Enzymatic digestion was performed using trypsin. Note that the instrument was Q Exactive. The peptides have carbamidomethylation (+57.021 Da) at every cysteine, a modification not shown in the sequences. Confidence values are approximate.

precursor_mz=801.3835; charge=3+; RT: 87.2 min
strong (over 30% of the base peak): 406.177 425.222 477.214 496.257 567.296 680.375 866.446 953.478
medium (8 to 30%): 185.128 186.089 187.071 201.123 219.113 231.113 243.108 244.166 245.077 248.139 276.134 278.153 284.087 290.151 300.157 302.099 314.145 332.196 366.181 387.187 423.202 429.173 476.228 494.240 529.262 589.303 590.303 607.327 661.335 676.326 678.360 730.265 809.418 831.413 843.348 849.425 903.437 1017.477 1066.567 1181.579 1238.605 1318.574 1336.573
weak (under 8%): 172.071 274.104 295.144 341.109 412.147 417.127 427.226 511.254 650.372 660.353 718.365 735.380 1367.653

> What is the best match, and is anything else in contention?
QFFALAGNADEGDLSGELAAFMK (99%)

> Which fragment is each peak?
172.07 [internal GN] | 185.13 [internal AL] | 186.09 [internal NA] | 187.07 [internal AD] | 201.12 [internal LS] | 219.11 [internal FA] | 243.11 [internal AGN] | 245.08 [internal DE] | 248.14 [a2] | 274.10 [internal SGE] | 276.13 [b2] | 278.15 [y2] | 284.09 [internal DEG-H2O] | 290.15 [internal AAF] | 295.14 [internal FF] | 300.16 [internal GEL] | 302.10 [internal DEG] | 314.15 [internal AGNA] | 332.20 [internal FAL] | 366.18 [internal FFA] | 387.19 [internal LSGE] | 406.18 [b3-NH3] | 417.13 [internal DEGD] | 423.20 [b3] | 425.22 [y3] | 476.23 [b4-H2O] | 477.21 [b4-NH3] | 494.24 [b4] | 496.26 [y4] | 567.30 [y5] | 589.30 [b5-H2O] | 590.30 [b5-NH3] | 607.33 [b5] | 660.35 [b6-H2O] | 661.34 [b6-NH3] | 678.36 [b6] | 680.38 [y6] | 718.37 [b7-NH3] | 735.38 [b7] | 809.42 [y7] | 831.41 [b8-H2O] | 849.43 [b8] | 866.45 [y8] | 903.44 [b9-NH3] | 953.48 [y9] | 1017.48 [b10-H2O] | 1066.57 [y10] | 1181.58 [y11] | 1238.61 [y12] | 1318.57 [b13-H2O] | 1336.57 [b13] | 1367.65 [y13]

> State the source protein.
Uncharacterized protein (DPMN_118369, A0A9D4JLL8), residues 106 to 128.

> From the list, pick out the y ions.
y2, y3, y4, y5, y6, y7, y8, y9, y10, y11, y12 and y13.

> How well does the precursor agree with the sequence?
Referenced to the computed m/z of 801.3826, the error is +1.1 ppm.